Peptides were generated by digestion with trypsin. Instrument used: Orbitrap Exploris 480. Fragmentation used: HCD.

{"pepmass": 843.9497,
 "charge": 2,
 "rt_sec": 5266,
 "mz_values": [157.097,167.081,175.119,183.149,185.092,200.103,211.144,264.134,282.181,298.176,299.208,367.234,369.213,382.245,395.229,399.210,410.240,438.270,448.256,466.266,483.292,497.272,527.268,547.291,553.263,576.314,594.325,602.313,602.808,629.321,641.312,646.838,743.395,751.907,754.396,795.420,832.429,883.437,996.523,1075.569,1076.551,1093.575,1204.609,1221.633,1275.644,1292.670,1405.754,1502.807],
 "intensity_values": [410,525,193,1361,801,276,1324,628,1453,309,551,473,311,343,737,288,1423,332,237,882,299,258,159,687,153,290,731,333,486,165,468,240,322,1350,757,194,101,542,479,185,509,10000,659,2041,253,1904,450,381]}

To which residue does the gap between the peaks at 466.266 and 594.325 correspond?
It works out to 128.059, which fits glutamine (Q) (residue mass 128.059).

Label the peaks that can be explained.
175.119: y1 +R
399.210: y3 +HS
527.268: y4 +Q
641.312: y5 +N
754.396: y6 +L
883.437: y7 +E
996.523: y8 +L
1093.575: y9 +P
547.291: y9^2
1221.633: y10 +Q
1292.670: y11 +A
646.838: y11^2
1405.754: y12 +L
1502.807: y13 +P
751.907: y13^2
795.420: y14^2 +S
185.092: b2 +PS
395.229: b4 +PL
466.266: b5 +A
594.325: b6 +Q
1075.569: y9-18
1076.551: y9-17
1204.609: y10-17
602.313: y10-18^2
602.808: y10-17^2
1275.644: y11-17
743.395: y13-17^2
167.081: b2-18
264.134: b3-18
448.256: b5-18
576.314: b6-18
157.097: a2
367.234: a4
438.270: a5
183.149: internal PL-28
200.103: internal AQ
211.144: internal PL
282.181: internal PLA
298.176: internal SPL
369.213: internal SPLA
410.240: internal PLAQ

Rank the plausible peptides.
PSPLAQPLELNQHSR
Reliability: 0.99
Other contenders: none found

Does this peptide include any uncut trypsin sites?
No missed cleavages.

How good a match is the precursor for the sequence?
Calculated m/z 843.9497 implies an error of 0.0 ppm.